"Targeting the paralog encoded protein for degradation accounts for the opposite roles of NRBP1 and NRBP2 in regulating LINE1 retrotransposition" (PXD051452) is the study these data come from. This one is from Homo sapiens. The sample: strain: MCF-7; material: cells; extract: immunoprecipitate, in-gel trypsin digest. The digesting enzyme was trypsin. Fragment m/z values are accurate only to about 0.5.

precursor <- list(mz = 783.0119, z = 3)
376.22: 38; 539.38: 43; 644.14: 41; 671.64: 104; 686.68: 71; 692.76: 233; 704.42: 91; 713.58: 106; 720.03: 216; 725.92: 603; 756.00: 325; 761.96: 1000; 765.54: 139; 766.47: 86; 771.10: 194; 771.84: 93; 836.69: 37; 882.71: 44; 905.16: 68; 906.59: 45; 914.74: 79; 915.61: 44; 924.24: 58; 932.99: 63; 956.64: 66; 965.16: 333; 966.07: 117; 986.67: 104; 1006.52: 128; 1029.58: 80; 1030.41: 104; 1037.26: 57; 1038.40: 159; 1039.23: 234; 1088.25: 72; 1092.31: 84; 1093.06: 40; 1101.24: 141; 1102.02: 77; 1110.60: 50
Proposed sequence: MDQNSVPEKAQNEADTNNADR - about even, 60%
Measured neutral mass: 2346.014 Da
Ion assignments:
376.22: 38 [unassigned]; 539.38: 43 [unassigned]; 644.14: 41 [unassigned]; 671.64: 104 [b12^2]; 686.68: 71 [unassigned]; 692.76: 233 [unassigned]; 704.42: 91 [unassigned]; 713.58: 106 [unassigned]; 720.03: 216 [unassigned]; 725.92: 603 [unassigned]; 756.00: 325 [unassigned]; 761.96: 1000 [unassigned]; 765.54: 139 [unassigned]; 766.47: 86 [unassigned]; 771.10: 194 [unassigned]; 771.84: 93 [b14^2]; 836.69: 37 [unassigned]; 882.71: 44 [unassigned]; 905.16: 68 [unassigned]; 906.59: 45 [unassigned]; 914.74: 79 [unassigned]; 915.61: 44 [unassigned]; 924.24: 58 [unassigned]; 932.99: 63 [unassigned]; 956.64: 66 [unassigned]; 965.16: 333 [unassigned]; 966.07: 117 [unassigned]; 986.67: 104 [unassigned]; 1006.52: 128 [unassigned]; 1029.58: 80 [b19^2 or b9]; 1030.41: 104 [unassigned]; 1037.26: 57 [unassigned]; 1038.40: 159 [unassigned]; 1039.23: 234 [unassigned]; 1088.25: 72 [unassigned]; 1092.31: 84 [unassigned]; 1093.06: 40 [unassigned]; 1101.24: 141 [unassigned]; 1102.02: 77 [unassigned]; 1110.60: 50 [unassigned]